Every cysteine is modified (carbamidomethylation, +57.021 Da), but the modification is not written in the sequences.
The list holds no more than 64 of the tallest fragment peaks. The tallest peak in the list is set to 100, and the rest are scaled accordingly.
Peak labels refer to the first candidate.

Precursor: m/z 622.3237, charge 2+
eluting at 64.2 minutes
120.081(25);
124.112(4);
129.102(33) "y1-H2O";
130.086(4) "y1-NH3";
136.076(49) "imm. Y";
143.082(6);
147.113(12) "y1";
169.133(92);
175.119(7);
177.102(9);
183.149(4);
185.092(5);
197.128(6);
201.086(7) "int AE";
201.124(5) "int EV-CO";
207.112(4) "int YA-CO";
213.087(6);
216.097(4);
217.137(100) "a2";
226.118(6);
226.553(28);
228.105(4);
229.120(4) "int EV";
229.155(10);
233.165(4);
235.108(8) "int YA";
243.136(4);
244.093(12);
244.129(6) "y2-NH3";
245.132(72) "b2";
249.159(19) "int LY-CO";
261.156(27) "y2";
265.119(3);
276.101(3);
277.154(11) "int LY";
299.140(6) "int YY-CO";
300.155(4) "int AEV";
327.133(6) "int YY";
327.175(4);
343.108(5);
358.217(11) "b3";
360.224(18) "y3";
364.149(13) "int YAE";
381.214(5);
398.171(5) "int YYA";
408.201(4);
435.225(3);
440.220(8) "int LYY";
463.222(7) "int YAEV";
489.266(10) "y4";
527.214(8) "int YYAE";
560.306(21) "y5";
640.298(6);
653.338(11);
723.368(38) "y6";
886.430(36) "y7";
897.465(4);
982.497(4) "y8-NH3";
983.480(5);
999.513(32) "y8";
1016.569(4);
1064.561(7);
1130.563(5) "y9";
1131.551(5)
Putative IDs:
- LMLYYAEVNK (99%)
Chemical formula: C58H90N12O16S; Theoretical neutral mass: 1242.6318 Da; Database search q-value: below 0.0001; From protein: PpiC domain-containing protein (Ferpe_1476, H9UDF2); Taxon: Fervidobacterium pennivorans

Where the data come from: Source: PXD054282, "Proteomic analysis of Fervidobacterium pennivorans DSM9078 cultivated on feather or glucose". Organism of origin: Fervidobacterium pennivorans DSM 9078. Sample conditions: strain: DSM 9078; genome: CP003260. Proteins were proteolysed with trypsin. What were the spectra measured on? Orbitrap Exploris 480.